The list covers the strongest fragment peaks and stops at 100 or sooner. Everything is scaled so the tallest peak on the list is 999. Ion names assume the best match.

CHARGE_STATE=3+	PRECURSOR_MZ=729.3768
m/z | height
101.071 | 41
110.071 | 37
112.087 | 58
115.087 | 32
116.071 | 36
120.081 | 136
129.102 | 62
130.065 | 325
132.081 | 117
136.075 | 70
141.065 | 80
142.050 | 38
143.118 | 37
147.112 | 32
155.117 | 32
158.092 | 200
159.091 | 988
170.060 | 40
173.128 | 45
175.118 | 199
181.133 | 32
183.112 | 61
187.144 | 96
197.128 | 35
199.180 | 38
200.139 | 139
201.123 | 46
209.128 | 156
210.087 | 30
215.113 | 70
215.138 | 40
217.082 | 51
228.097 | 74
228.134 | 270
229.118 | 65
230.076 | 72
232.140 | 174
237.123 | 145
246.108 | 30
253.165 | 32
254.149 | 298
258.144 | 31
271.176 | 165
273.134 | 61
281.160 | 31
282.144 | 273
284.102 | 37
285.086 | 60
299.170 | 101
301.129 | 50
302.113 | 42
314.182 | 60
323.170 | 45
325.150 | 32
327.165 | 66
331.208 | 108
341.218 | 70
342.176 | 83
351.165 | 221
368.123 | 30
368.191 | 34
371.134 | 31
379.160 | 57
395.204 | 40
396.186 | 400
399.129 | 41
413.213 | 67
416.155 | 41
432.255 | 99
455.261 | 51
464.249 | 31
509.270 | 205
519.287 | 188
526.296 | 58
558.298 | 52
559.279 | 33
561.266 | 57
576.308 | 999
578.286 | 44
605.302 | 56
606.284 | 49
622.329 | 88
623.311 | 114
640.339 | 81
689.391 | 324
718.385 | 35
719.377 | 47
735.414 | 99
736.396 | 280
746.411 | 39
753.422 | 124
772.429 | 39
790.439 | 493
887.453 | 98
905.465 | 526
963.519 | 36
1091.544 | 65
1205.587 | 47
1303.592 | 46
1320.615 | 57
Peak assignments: {"y1 +R": 175.12, "y2 +G": 232.14, "y3 +V": 331.21, "y4 +T": 432.26, "y5 +S": 519.29, "y6 +G": 576.31, "y7 +L": 689.39, "y8 +T": 790.44, "y9 +D": 905.47, "y10 +W": 1091.54, "y11 +N": 1205.59, "y12 +D": 1320.62, "y16^2": 887.45, "b2 +(cam)-QL": 299.17, "b3 +N": 413.21, "b4 +L": 526.30, "b5 +N": 640.34, "b6 +L": 753.42, "y2-NH3": 215.11, "y3-NH3": 314.18, "y6-H2O": 558.30, "y6-NH3": 559.28, "y8-H2O": 772.43, "y12-NH3": 1303.59, "b2-H2O": 281.16, "b2-NH3": 282.14, "b3-H2O": 395.20, "b3-NH3": 396.19, "b4-NH3": 509.27, "b5-H2O": 622.33, "b5-NH3": 623.31, "b6-H2O": 735.41, "b6-NH3": 736.40, "b8-H2O": 963.52, "a1": 158.09, "a2": 271.18, "internal TV-CO": 173.13, "internal TV-H2O": 183.11, "internal TL-CO": 187.14, "internal TL-H2O": 197.13, "internal LN-CO": 200.14, "internal TV": 201.12, "internal TL": 215.14, "internal DT": 217.08, "internal GST-H2O": 228.10, "internal LN": 228.13, "internal LD": 229.12, "internal DN": 230.08, "internal GST": 246.11, "internal LGS": 258.14, "internal NW-CO": 273.13, "internal NW": 301.13, "internal WD": 302.11, "internal LNL": 341.22, "internal NLN": 342.18, "internal DNW": 416.16, "internal LNLN": 455.26, "Imm-Q": 101.07, "Imm-R-NH3": 112.09, "Imm-W": 159.09}
Possible peptides:
#1 (cam)-QLNLNLLDNWDTLGSTVGR (25%)

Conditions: Source species: Rattus norvegicus. Conditions of this sample: method: nanoLC-MS/MS, data-dependent acquisition, label-free. Protein digestion was performed with trypsin.